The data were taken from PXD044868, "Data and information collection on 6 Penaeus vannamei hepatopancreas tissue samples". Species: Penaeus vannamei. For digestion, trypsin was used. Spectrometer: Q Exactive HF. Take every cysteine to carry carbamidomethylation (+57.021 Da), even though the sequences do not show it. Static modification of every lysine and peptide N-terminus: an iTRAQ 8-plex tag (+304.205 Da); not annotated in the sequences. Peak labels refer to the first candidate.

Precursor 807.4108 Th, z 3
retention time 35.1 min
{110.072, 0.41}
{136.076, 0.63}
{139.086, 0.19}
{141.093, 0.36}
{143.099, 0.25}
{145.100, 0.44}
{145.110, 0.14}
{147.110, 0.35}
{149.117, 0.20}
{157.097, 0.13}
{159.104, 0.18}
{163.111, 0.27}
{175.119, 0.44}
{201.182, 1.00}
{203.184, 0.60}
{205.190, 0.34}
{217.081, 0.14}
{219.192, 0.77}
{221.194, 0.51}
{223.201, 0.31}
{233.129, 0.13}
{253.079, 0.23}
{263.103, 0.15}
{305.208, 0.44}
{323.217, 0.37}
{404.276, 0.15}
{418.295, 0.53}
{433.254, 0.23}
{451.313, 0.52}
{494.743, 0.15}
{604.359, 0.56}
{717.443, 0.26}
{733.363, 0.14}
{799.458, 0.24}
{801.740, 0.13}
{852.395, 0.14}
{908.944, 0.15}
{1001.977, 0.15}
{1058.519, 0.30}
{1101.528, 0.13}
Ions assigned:
175.119	y1 +R
433.254	y4++ +EKE
852.395	y11++
908.944	y12++ +I
1001.977	y14++ +AD
418.295	b1 +L
604.359	b3 +AD
717.443	b4 +I
801.740	parent-NH3+++
136.076	Imm-Y
ID: LADIYQGSCQDEKER
Match probability: 0.90
Modified residues: only the fixed ones; Formula: C88[13C]14H166N28[15N]2O35S; Monoisotopic mass: 2419.2263 Da; Explained intensity: 25%; Bonds covered: 5 of 14; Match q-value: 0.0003; Protein match: Putative nucleoprotein TPR-like (C7M84_007958, A0A3R7M5P5); Neutral mass: 2419.211 Da